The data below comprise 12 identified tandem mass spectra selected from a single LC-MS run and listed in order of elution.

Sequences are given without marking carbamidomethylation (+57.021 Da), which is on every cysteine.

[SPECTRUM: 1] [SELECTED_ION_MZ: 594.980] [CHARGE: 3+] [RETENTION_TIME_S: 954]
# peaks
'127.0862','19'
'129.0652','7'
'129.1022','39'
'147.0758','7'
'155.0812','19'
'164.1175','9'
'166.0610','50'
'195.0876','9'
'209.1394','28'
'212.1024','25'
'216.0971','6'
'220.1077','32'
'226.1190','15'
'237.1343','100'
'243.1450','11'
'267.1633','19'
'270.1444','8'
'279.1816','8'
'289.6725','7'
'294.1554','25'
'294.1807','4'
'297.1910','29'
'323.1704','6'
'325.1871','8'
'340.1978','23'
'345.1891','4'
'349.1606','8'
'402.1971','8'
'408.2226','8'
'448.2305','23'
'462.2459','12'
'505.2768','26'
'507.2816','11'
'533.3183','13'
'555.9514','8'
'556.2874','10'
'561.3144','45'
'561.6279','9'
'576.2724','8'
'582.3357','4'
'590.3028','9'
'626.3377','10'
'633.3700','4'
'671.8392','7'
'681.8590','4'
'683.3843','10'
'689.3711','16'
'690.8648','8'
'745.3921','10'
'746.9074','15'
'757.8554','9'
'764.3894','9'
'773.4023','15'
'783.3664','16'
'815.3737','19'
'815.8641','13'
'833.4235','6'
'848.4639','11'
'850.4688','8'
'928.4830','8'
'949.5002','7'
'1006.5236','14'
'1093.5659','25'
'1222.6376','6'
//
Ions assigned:
- y2 +KF, 294.1807
- y3 +N, 408.2226
- y4 +P, 505.2768
- y5 +K, 633.3700
- y7 +TN, 848.4639
- y8 +T, 949.5002
- y9 +G, 1006.5236
- y10 +S, 1093.5659
- y15^2+, 773.4023
- y16^3+ +H, 561.6279
- b2 +VH, 237.1343
- b3 +G, 294.1554
- b5 +PG, 448.2305
- b6 +I, 561.3144
- b7 +Q, 689.3711
- b7^2+, 345.1891
- b9 +SG, 833.4235
- a2, 209.1394
- a6, 533.3183
- internal GPG, 212.1024
- internal GPGI, 325.1871
- internal NKP, 340.1978
- internal HGPG, 349.1606
Likeliest peptide: VHGPGIQSGTTNKPNKF selected as M+1 0.90
Calculated monoisotopic mass: 1780.9220 Da
Intensity explained: 46%
Order not shown by the fragments: P4-G5, T11-N12, K16-F17

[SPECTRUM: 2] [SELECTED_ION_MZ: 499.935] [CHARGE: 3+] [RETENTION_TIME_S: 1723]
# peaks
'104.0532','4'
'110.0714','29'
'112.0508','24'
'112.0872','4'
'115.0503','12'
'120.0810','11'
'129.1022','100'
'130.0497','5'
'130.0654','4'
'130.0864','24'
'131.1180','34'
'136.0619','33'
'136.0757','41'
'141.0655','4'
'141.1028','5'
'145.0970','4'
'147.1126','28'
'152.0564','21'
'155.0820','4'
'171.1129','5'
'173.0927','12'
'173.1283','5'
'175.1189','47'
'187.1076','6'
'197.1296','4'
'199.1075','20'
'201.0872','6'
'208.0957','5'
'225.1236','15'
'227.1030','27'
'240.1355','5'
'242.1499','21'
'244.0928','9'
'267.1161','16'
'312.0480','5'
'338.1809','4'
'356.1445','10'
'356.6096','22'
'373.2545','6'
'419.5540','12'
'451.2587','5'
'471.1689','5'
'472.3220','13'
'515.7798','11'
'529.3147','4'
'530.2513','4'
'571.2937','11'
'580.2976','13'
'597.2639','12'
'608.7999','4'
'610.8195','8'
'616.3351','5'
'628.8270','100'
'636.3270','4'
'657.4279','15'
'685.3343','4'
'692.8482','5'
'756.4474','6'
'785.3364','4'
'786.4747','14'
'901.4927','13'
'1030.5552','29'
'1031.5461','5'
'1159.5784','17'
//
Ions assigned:
- y1 +R, 175.1189
- y3 +VV, 373.2545
- y4 +V, 472.3220
- y6 +GK, 657.4279
- y7 +E, 786.4747
- y8 +D, 901.4927
- y8^2+, 451.2587
- y9 +E, 1030.5552
- y9^2+, 515.7798
- y10 +E, 1159.5784
- y10^2+, 580.2976
- y11^2+ +P, 628.8270
- y11^3+, 419.5540
- y12^2+ +Q, 692.8482
- b2 +IQ, 242.1499
- y10-18^2+, 571.2937
- b2-17, 225.1236
- internal PEE, 356.1445
- internal PEED, 471.1689
- R-17 immonium, 112.0872
Likeliest peptide: IQPEEDEGKVVVR 0.99
Calculated monoisotopic mass: 1496.7835 Da
Intensity explained: 38%
Order not shown by the fragments: G8-K9

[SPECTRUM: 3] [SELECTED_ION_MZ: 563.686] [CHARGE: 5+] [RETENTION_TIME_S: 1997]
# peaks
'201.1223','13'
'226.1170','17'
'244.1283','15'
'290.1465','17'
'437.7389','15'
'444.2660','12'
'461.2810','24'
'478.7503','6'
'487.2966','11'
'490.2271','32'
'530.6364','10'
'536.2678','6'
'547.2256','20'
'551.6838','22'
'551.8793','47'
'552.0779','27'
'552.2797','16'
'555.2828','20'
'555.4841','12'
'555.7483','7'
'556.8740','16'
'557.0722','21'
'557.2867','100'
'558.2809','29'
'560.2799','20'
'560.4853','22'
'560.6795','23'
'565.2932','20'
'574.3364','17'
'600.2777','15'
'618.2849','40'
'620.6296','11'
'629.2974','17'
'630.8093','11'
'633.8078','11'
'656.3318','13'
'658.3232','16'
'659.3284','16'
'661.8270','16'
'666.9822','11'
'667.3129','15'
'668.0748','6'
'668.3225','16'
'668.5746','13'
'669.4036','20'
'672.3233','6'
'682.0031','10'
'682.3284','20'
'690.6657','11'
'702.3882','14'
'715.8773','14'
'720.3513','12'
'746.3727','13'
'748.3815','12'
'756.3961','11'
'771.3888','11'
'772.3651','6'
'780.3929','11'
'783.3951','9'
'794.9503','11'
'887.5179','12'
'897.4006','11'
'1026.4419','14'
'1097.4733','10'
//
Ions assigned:
- y2 +DR, 290.1465
- y4 +AE, 490.2271
- y5 +Q, 618.2849
- y6 +K, 746.3727
- y7^2+ +K, 437.7389
- y11^2+, 630.8093
- y16^3+, 620.6296
- y17^3+ +I, 658.3232
- y18^3+ +A, 682.0031
- b6, 771.3888
- y5-18, 600.2777
- p-17^5+, 560.2799
- p-17^5+ isotope, 560.4853
Likeliest peptide: (+43.01)-KLDKENAIDRAEQAEADKKQAEDR 0.90
Calculated monoisotopic mass: 2813.3904 Da
Intensity explained: 22%
Order not shown by the fragments: K1-N6, D9-Q13, A14-D17, A21-E22, D23-R24

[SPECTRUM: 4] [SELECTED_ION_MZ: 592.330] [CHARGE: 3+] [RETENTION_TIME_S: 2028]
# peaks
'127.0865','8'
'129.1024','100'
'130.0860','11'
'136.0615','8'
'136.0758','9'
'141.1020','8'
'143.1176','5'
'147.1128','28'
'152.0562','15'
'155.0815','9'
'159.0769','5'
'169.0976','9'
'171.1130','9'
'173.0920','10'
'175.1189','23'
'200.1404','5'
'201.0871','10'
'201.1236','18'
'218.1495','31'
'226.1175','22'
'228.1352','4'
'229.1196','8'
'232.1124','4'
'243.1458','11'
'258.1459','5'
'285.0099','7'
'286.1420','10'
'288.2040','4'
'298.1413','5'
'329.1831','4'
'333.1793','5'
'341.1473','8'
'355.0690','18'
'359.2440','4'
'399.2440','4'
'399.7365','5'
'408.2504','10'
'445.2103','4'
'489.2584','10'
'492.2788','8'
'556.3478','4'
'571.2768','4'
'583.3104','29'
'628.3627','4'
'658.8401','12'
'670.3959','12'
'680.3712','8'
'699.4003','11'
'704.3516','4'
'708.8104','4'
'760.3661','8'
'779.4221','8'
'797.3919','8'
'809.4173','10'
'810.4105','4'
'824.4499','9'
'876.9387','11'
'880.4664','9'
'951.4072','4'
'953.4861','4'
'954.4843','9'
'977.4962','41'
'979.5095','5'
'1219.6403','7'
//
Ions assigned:
- y1 +K, 147.1128
- y2 +A, 218.1495
- y3 +D, 333.1793
- y6 +FTV, 680.3712
- y7 +E, 809.4173
- y9 +PA, 977.4962
- y9^2+, 489.2584
- y11 +NK, 1219.6403
- b6, 556.3478
- b7 +N, 670.3959
- b15^2+, 779.4221
- y1-18, 129.1024
- y1-17, 130.0860
- y2-18, 200.1404
- y2-17, 201.1236
- y5-18^2+, 258.1459
- internal GVA, 228.1352
- internal VDA, 286.1420
- internal PAE, 298.1413
- internal TGVA, 329.1831
- internal PAEF, 445.2103
Likeliest peptide: KTGVAVNKPAEFTVDAK 0.99
Calculated monoisotopic mass: 1773.9625 Da
Intensity explained: 46%
Order not shown by the fragments: K1-V6, P9-A10, F12-V14

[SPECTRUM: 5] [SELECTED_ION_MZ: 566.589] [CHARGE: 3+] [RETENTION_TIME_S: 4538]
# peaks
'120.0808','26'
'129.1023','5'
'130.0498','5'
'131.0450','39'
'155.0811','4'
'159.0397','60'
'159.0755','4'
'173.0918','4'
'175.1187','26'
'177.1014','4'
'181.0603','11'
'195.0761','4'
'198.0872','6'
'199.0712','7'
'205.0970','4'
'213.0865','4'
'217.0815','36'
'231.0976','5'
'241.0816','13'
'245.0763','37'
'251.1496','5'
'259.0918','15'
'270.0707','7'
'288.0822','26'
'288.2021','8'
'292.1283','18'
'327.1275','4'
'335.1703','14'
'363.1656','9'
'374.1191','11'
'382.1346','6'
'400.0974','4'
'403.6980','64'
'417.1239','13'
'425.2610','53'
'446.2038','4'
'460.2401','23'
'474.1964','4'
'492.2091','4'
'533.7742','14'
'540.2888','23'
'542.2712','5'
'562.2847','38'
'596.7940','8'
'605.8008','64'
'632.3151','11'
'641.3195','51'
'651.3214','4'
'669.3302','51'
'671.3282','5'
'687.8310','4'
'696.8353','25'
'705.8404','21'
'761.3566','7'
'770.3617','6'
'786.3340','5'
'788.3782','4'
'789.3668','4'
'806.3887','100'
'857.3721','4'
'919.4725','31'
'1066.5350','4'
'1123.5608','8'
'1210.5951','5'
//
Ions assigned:
- y1 +R, 175.1187
- y2 +L, 288.2021
- y3 +H, 425.2610
- y4 +D, 540.2888
- y5 +E, 669.3302
- y5^2+, 335.1703
- y6 +H, 806.3887
- y6^2+, 403.6980
- y7 +I, 919.4725
- y7^2+, 460.2401
- y8 +F, 1066.5350
- y8^2+, 533.7742
- y9 +G, 1123.5608
- y9^2+, 562.2847
- y10 +S, 1210.5951
- y10^2+, 605.8008
- y11^2+ +A, 641.3195
- y12^2+ +E, 705.8404
- y13^2+ +E, 770.3617
- b1 +(+43.01)-D, 159.0397
- b2 +E, 288.0822
- b3 +E, 417.1239
- y5-18, 651.3214
- y6-18, 788.3782
- y6-17, 789.3668
- y10-18^2+, 596.7940
- y11-18^2+, 632.3151
- y12-18^2+, 696.8353
- y13-18^2+, 761.3566
- b2-18, 270.0707
- a1, 131.0450
- internal AS, 159.0755
- internal GF-28, 177.1014
- internal GF, 205.0970
- internal ED-28, 217.0815
- internal EE-28, 231.0976
- internal EE-18, 241.0816
- internal ED, 245.0763
- internal IH, 251.1496
- internal EE, 259.0918
- internal SGF, 292.1283
- internal ASGF, 363.1656
- internal HED, 382.1346
- F immonium, 120.0808
Likeliest peptide: (+43.01)-DEEASGFIHEDHLR 0.99
Calculated monoisotopic mass: 1696.7441 Da
Intensity explained: 91%
Order not shown by the fragments: none

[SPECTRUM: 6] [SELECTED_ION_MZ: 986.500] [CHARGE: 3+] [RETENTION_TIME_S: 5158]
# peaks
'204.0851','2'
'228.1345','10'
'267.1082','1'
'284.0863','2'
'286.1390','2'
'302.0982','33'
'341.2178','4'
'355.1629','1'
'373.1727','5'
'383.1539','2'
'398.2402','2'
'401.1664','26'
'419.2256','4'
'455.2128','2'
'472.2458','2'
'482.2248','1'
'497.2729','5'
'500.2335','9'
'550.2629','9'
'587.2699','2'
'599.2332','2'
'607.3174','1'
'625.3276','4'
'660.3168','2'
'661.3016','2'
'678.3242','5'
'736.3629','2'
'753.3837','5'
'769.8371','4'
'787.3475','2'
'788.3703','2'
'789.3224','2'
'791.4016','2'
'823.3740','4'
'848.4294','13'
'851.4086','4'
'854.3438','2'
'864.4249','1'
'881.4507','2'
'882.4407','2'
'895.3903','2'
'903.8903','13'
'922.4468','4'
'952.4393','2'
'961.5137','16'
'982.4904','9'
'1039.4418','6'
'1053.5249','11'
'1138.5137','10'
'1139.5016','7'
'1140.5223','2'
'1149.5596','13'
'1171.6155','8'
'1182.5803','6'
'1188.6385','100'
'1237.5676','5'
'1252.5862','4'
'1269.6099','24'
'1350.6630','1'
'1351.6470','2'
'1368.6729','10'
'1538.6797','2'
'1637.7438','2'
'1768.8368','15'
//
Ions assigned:
- y4, 497.2729
- y5 +Q, 625.3276
- y6 +Q, 753.3837
- y7 +Q, 881.4507
- y8 +T, 982.4904
- y9 +A, 1053.5249
- y10 +E, 1182.5803
- y11 +S, 1269.6099
- y12 +V, 1368.6729
- y16, 1768.8368
- y5-18, 607.3174
- y6-17, 736.3629
- y7-17, 864.4249
- y11-17, 1252.5862
- y12-18, 1350.6630
- y12-17, 1351.6470
- internal DGE-18, 284.0863
- internal GEV, 286.1390
- internal DGE, 302.0982
- internal DGEV, 401.1664
Likeliest peptide: TVM(+15.99)IKTIETRDGEVVSEATQQQHEVL 0.90
Calculated monoisotopic mass: 2956.4812 Da
Intensity explained: 36%
Order not shown by the fragments: T1-R10, D11-V14, H23-L26

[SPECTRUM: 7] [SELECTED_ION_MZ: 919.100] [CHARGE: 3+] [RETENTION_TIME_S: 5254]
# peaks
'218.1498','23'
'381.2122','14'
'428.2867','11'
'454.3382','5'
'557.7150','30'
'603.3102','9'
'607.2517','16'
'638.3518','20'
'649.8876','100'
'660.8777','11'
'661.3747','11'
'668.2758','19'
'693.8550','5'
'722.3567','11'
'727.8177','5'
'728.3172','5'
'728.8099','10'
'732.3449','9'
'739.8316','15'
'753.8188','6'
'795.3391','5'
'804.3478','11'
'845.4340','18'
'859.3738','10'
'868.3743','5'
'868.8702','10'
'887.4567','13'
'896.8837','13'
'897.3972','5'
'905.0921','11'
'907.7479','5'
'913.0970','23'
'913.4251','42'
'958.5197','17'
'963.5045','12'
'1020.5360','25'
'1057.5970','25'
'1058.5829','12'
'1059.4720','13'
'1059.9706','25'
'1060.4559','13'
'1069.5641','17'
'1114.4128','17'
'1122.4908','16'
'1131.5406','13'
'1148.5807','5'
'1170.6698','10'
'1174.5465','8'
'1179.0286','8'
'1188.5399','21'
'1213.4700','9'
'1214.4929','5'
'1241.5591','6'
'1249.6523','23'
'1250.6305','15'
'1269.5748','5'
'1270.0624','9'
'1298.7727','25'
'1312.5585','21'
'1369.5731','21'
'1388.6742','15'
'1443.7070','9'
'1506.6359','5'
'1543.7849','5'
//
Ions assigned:
- y2 +AK, 218.1498
- y3 +Y, 381.2122
- y6 +GSL, 638.3518
- y9 +PLD, 963.5045
- y10 +G, 1020.5360
- y11 +Q, 1148.5807
- y12 +T, 1249.6523
- y13^2+ +H, 693.8550
- y14 +G, 1443.7070
- y14^2+, 722.3567
- b6, 668.2758
- b10, 1114.4128
- b10^2+, 557.7150
- b11 +V, 1213.4700
- b11^2+, 607.2517
- b12 +V, 1312.5585
- b13 +G, 1369.5731
- b14 +H, 1506.6359
- b14^2+, 753.8188
- b15^2+ +T, 804.3478
- b16^2+ +Q, 868.3743
- b17^2+ +G, 896.8837
- b20^2+ +PLD, 1059.4720
- b24^2+, 1269.5748
- b15-18^2+, 795.3391
- b16-18^2+, 859.3738
- b22-18^2+, 1122.4908
- b23-18^2+, 1179.0286
- p-18^3+, 913.0970
- p-17^3+, 913.4251
- b16^2+ isotope, 868.8702
- b20^2+ isotope, 1059.9706
Likeliest peptide: SGHRDDGMEEVVGHTQGPLDGSLYAK 0.90
Calculated monoisotopic mass: 2754.2668 Da
Intensity explained: 51%
Order not shown by the fragments: S1-D6, G7-E10, P18-D20, G21-L23, A25-K26

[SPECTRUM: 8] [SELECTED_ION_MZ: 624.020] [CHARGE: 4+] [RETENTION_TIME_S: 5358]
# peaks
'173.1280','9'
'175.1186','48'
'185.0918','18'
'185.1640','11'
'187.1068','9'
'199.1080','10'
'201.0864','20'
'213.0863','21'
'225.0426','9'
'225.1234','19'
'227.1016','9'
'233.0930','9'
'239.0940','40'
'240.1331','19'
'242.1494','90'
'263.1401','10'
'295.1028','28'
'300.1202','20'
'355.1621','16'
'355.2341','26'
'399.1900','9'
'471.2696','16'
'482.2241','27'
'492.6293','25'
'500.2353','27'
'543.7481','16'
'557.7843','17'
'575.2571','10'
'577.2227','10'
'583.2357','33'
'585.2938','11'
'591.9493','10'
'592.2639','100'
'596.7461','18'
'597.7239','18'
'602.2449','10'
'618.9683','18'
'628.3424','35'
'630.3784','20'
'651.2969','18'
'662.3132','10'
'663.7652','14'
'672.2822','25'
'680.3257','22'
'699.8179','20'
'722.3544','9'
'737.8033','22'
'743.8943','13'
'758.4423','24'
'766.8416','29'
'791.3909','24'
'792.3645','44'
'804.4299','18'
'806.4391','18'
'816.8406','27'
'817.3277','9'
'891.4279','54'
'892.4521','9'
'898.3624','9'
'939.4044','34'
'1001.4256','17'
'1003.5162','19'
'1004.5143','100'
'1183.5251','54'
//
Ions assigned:
- y1 +R, 175.1186
- y4 +CHL, 585.2938
- y5 +H, 722.3544
- y7 +GC, 939.4044
- y8^2+ +F, 543.7481
- y9 +P, 1183.5251
- y9^2+, 592.2639
- y10^2+ +C, 672.2822
- y11^2+ +M, 737.8033
- y13^2+ +SA, 816.8406
- y14^2+ +Y, 898.3624
- b2 +PD, 213.0863
- b3 +S, 300.1202
- b4 +V, 399.1900
- b5 +T, 500.2353
- y10-17^2+, 663.7652
- b5-18, 482.2241
- b7-18, 680.3257
- a2, 185.0918
Likeliest peptide: PDSVTPTYSAMCPFGCHCHLR 0.99
Calculated monoisotopic mass: 2492.0494 Da
Intensity explained: 34%
Order not shown by the fragments: P1-D2, P6-T7, S9-A10, G15-C16, C18-L20

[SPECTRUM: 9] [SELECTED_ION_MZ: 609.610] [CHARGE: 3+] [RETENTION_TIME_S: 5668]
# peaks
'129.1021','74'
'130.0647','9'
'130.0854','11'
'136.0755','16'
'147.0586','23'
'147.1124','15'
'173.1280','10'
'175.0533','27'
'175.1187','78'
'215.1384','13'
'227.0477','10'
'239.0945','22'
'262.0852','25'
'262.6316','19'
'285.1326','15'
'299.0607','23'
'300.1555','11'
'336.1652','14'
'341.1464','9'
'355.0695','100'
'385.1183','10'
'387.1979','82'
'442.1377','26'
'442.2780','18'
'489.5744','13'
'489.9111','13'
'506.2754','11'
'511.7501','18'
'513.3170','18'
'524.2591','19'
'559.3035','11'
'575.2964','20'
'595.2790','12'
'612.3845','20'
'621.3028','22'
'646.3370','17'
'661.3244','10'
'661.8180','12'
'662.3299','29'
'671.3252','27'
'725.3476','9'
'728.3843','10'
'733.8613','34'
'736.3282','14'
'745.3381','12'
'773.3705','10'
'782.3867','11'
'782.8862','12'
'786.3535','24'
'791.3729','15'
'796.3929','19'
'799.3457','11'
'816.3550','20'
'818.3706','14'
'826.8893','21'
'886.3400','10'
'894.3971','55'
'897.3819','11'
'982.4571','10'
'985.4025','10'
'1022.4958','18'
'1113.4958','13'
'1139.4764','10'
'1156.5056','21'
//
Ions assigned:
- y1 +R, 175.1187
- y3 +PD, 387.1979
- y4 +H, 524.2591
- y4^2+, 262.6316
- y5 +F, 671.3252
- y5^2+, 336.1652
- y6 +D, 786.3535
- y12^2+, 733.8613
- y12^3+, 489.5744
- y13^2+ +D, 791.3729
- y14^2+ +A, 826.8893
- b1 +(+43.01)-M, 175.0533
- b6, 745.3381
- b7 +A, 816.3550
- b10 +PQD, 1156.5056
- y7-17, 897.3819
- y12-17^2+, 725.3476
- y14-17^2+, 818.3706
- b7-17, 799.3457
- b10-17, 1139.4764
- a1, 147.0586
- internal ADI, 300.1555
- internal PQD, 341.1464
- y12^3+ isotope, 489.9111
Likeliest peptide: (+43.01)-MADIRDAPQDFHPDR 0.99
Calculated monoisotopic mass: 1825.8166 Da
Intensity explained: 41%
Order not shown by the fragments: I4-D6, P8-Q9, P13-D14

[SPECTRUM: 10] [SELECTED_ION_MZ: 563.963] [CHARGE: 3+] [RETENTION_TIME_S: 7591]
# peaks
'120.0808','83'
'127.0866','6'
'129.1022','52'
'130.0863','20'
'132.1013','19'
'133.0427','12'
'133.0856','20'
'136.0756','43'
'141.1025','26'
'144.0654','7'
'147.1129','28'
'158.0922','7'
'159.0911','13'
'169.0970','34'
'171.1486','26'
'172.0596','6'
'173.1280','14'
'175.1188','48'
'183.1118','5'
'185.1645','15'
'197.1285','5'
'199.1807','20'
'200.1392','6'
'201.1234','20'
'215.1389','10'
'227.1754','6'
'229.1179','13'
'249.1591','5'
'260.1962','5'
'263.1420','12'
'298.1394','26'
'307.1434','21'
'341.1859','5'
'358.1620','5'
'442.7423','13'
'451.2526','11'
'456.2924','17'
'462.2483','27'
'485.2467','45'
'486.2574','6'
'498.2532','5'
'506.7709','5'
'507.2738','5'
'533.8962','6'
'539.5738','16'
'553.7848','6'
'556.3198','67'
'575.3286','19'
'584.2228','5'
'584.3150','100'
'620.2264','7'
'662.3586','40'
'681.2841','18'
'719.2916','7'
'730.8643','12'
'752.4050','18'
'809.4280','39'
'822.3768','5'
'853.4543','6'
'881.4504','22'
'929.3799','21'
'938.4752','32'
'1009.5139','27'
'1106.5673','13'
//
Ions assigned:
- y1 +R, 175.1188
- y3 +WT, 462.2483
- y4 +I, 575.3286
- y5 +S, 662.3586
- y6 +F, 809.4280
- y7 +E, 938.4752
- y8 +A, 1009.5139
- y9 +P, 1106.5673
- y9^2+, 553.7848
- b5, 485.2467
- b6 +V, 584.3150
- b7^2+ +P, 341.1859
- b8 +A, 752.4050
- b9 +E, 881.4504
- y1-17, 158.0922
- a6, 556.3198
- a9, 853.4543
- internal PA-28, 141.1025
- internal PA, 169.0970
- internal SI-28, 173.1280
- internal SI-18, 183.1118
- internal VP, 197.1285
- internal SI, 201.1234
- internal PAE, 298.1394
- F immonium, 120.0808
- W immonium, 159.0911
Likeliest peptide: RAEAGVPAEFSIWTR 0.99
Calculated monoisotopic mass: 1688.8635 Da
Intensity explained: 59%
Order not shown by the fragments: R1-G5, W13-T14

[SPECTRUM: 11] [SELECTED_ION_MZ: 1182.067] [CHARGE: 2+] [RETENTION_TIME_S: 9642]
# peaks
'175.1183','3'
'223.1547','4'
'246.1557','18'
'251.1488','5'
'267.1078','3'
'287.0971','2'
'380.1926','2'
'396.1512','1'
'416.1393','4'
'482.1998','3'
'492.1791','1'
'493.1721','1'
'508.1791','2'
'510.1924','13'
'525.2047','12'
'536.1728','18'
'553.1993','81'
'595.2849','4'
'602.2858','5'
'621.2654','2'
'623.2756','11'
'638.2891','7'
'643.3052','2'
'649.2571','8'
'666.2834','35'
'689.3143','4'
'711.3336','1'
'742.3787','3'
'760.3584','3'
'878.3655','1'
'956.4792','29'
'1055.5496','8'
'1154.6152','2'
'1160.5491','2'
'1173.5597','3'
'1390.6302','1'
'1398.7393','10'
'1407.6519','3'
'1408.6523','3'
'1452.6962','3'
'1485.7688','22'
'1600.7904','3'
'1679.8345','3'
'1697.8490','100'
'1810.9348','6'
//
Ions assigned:
- y1 +R, 175.1183
- y2 +A, 246.1557
- y6, 602.2858
- y7 +S, 689.3143
- y8 +A, 760.3584
- y10 +PV, 956.4792
- y11 +V, 1055.5496
- y12 +V, 1154.6152
- y14 +PF, 1398.7393
- y15 +S, 1485.7688
- y16 +D, 1600.7904
- y17 +P, 1697.8490
- y18 +I, 1810.9348
- b2 +(+43.01)-NE, 287.0971
- b3 +E, 416.1393
- b4 +H, 553.1993
- b5 +I, 666.2834
- b7 +PD, 878.3655
- b12, 1407.6519
- y17-18, 1679.8345
- b4-17, 536.1728
- b5-17, 649.2571
- b12-17, 1390.6302
- a4, 525.2047
- a5, 638.2891
- p-17^2+, 1173.5597
- internal HI-28, 223.1547
- internal HI, 251.1488
- internal EH, 267.1078
- internal EHI, 380.1926
- internal EEH, 396.1512
- internal PDSPFV, 643.3052
- b12 isotope, 1408.6523
Likeliest peptide: (+43.01)-NEEHIPDSPFVVPVASPSGDAR 0.99
Calculated monoisotopic mass: 2362.1190 Da
Intensity explained: 90%
Order not shown by the fragments: N1-E2, P9-F10, P13-V14, P17-D20

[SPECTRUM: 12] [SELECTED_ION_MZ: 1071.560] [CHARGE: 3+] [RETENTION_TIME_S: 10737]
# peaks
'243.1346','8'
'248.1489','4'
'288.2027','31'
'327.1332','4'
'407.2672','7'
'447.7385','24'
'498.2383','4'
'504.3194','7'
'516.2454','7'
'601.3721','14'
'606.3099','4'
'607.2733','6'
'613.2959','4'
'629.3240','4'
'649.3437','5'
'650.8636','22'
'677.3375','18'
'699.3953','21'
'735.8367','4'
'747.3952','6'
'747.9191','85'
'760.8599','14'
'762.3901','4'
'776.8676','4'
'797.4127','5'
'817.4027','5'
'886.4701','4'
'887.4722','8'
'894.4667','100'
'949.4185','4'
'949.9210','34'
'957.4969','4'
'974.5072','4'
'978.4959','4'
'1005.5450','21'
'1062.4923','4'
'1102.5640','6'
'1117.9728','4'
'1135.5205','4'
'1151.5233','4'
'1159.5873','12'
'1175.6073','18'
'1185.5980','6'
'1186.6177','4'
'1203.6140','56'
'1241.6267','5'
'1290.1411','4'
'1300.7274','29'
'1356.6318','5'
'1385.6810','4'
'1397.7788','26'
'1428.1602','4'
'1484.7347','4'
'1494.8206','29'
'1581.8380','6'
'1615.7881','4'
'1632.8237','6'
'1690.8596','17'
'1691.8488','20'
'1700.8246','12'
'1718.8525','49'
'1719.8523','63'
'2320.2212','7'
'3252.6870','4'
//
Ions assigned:
- y2 +LR, 288.2027
- y5 +PED, 629.3240
- y7 +PA, 797.4127
- y8 +P, 894.4667
- y8^2+, 447.7385
- y12, 1300.7274
- y12^2+, 650.8636
- y13 +P, 1397.7788
- y13^2+, 699.3953
- y14 +P, 1494.8206
- y14^2+, 747.9191
- y19^2+, 1005.5450
- b7, 677.3375
- b9 +PI, 887.4722
- b10 +S, 974.5072
- b11 +Q, 1102.5640
- b12 +T, 1203.6140
- b15 +PPS, 1484.7347
- b17 +FS, 1718.8525
- b12-18, 1185.5980
- b17-18, 1700.8246
- a7, 649.3437
- a17, 1690.8596
- internal PPLV, 407.2672
- internal PPPLV, 504.3194
- internal PPSFS, 516.2454
- internal PPPPLV, 601.3721
- internal PPAPED, 607.2733
- internal PPSFSP, 613.2959
- a17 isotope, 1691.8488
- b17 isotope, 1719.8523
Likeliest peptide: RASGSFAPISQTPPSFSPPPPLVPPAPEDLR 0.99
Calculated monoisotopic mass: 3211.6666 Da
Intensity explained: 77%
Order not shown by the fragments: R1-A7, P8-I9, P13-S15, F16-S17, P20-V23, P25-A26, P27-D29, L30-R31

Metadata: This sample is of Homo sapiens origin. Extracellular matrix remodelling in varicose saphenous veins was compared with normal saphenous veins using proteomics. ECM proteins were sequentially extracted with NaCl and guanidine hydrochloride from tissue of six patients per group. Conditions of this sample: material: saphenous vein tissue; clinical group: varicose vein; extract: 4 M guanidine hydrochloride extract. Ion dissociation was performed by HCD.